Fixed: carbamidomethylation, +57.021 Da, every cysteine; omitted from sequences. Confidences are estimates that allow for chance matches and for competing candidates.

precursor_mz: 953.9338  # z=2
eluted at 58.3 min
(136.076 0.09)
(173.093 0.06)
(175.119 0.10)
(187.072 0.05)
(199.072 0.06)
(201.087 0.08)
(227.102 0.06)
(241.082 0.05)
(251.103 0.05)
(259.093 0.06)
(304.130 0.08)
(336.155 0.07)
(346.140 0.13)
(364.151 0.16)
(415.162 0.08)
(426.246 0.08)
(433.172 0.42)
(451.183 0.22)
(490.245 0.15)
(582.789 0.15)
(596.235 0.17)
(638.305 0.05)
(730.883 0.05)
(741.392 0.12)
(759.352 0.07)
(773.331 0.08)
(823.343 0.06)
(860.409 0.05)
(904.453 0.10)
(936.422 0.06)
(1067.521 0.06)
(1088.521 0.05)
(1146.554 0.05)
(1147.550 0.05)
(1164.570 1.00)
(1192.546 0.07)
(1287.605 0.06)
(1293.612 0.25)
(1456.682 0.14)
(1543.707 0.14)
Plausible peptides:
#1 [Acetyl]-SSFSYEPYYSTSYKR (prob. 99%)
Modified residues: acetylation on the N-terminus; Calculated mass: 1905.8421 Da; Error: +5.7 ppm; Explained intensity: 74%; Bond coverage: 8 of 14; Organism: Homo sapiens; Neutral mass: 1905.853 Da; Order taken from the database: S1-F3, S10-K14
Peak labels:
y1	175.119
y6	741.392
y7	904.453
y8	1067.521
y9	1164.570
y9²⁺	582.789
y10	1293.612
y11	1456.682
y12	1543.707
b3	364.151
b4	451.183
y9-H2O	1146.554
y9-NH3	1147.550
y10-H2O²⁺	638.305
b2-H2O	199.072
b3-H2O	346.140
b4-H2O	433.172
b5-H2O	596.235
a3	336.155
internal-EP	227.102
internal-SY	251.103
imm(Y)	136.076

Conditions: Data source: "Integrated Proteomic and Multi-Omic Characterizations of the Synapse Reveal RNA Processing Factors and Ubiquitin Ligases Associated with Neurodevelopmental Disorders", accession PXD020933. The study's record names Homo sapiens and Mus musculus. Proteins were subjected to digestion with trypsin. The instrument in this experiment was Q Exactive; ions were fragmented by HCD.